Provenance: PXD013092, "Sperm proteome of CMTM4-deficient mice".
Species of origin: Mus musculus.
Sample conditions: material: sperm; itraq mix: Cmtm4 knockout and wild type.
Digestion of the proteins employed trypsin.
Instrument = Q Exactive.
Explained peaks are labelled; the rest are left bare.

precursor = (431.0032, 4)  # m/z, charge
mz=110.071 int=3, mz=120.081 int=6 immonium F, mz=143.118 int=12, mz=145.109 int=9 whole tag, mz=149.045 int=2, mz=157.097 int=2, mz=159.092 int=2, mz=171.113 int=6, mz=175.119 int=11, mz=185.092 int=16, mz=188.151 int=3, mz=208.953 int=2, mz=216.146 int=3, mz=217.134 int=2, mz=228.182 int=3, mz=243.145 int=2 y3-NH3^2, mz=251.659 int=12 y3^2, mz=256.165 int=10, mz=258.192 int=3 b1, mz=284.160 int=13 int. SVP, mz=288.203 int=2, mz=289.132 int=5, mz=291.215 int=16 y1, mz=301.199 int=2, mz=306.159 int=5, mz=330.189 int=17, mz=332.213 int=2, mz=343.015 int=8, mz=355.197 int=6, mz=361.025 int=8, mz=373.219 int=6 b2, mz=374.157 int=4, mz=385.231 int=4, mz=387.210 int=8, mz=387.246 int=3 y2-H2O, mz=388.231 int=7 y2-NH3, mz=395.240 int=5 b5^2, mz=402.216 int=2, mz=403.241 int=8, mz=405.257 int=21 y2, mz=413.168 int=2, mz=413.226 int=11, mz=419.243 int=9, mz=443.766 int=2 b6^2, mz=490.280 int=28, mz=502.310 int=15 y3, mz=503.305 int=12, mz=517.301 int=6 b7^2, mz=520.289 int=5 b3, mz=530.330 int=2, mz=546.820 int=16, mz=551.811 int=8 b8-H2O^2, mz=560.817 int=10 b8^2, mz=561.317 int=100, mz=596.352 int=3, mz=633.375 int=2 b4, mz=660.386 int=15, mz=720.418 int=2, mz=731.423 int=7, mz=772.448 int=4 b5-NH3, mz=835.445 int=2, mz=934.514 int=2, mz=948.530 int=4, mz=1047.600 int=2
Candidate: [+144.1021]-LDFLRPFSVPNK[+144.1021]
Probability correct: 99%
Theoretical neutral mass: 1719.9916 Da
Precursor mass error: -4.6 ppm
Share of listed intensity explained: 29%
From protein: Proteasome subunit beta type-7 (Psmb7, P70195)
Residues: 226-237
Order taken from the database: none